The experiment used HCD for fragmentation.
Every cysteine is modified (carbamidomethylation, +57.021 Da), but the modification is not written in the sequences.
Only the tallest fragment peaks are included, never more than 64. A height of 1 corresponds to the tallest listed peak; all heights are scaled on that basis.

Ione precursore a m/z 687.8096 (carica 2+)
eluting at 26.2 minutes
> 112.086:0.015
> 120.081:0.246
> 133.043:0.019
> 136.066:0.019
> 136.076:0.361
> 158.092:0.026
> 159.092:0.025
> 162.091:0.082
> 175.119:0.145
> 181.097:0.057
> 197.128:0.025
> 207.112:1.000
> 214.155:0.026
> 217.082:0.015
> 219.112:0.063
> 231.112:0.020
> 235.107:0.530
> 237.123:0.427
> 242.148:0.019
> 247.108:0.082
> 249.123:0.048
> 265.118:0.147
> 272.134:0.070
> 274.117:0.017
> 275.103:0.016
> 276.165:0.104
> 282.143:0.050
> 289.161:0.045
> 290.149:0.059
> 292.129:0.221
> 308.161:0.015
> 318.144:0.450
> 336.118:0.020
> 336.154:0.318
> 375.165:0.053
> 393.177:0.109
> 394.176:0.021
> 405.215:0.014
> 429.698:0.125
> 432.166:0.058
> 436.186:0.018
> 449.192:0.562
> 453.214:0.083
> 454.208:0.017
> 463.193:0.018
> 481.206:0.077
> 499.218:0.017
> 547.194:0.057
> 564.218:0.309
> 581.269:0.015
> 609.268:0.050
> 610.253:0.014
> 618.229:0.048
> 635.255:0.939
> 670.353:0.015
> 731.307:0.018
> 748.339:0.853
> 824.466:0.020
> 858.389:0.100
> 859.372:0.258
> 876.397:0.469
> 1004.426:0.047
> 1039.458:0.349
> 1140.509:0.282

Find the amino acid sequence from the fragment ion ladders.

The precursor sits at m/z 687.8096 with charge 2+, so the neutral mass is 1373.605 Da.

We read the y series from the C-terminus, starting from water plus a proton (19.018):
y1 175.119: +156.101 = R
y2 289.161: +114.042 = N
y3 449.192: +160.031 = C(+57.02)
y4 564.218: +115.026 = D
y5 635.255: +71.037 = A
y6 748.339: +113.084 = L/I
y7 876.397: +128.058 = Q
y8 1039.458: +163.061 = Y
y9 1140.509: +101.051 = T
From the end of the y ladder to the whole peptide (MH+): 234.10 = a gap, perhaps A + Y, or F + S, or H + P

b series (read from the N-terminus; start 1.007, a proton):
b2 235.107: +234.100 = a gap, perhaps A + Y, or F + S, or H + P
b3 336.154: +101.047 = T
b4 499.218: +163.064 = Y

Result: [gap 234.100]TYQLADCNR, incomplete where a mass is shown. Each L may be isoleucine.

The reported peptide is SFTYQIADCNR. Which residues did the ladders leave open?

- SF: calculated 234.100, observed 234.100
Whole peptide: calculated 1373.603 Da, measured 1373.605.

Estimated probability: 0.99
Ion assignments: 175.119 is y1 | 289.161 is y2 | 449.192 is y3 | 564.218 is y4 | 635.255 is y5 | 748.339 is y6 | 876.397 is y7 | 1039.458 is y8 | 1140.509 is y9 | 235.107 is b2 | 336.154 is b3 | 499.218 is b4 | 158.092 is y1-NH3 | 272.134 is y2-NH3 | 432.166 is y3-NH3 | 547.194 is y4-NH3 | 618.229 is y5-NH3 | 731.307 is y6-NH3 | 858.389 is y7-H2O | 859.372 is y7-NH3 | 429.698 is y7-H2O^2 | 318.144 is b3-H2O | 481.206 is b4-H2O | 609.268 is b5-H2O | 610.253 is b5-NH3 | 207.112 is a2 | 308.161 is a3 | 214.155 is internal QI-CO | 231.112 is internal FT-H2O | 237.123 is internal TY-CO | 242.148 is internal QI | 247.108 is internal TY-H2O | 249.123 is internal FT | 265.118 is internal TY | 292.129 is internal YQ | 375.165 is internal TYQ-H2O | 393.177 is internal TYQ | 405.215 is internal YQI | 112.086 is Imm-R-NH3 | 120.081 is Imm-F | 133.043 is Imm-C(cam) | 136.076 is Imm-Y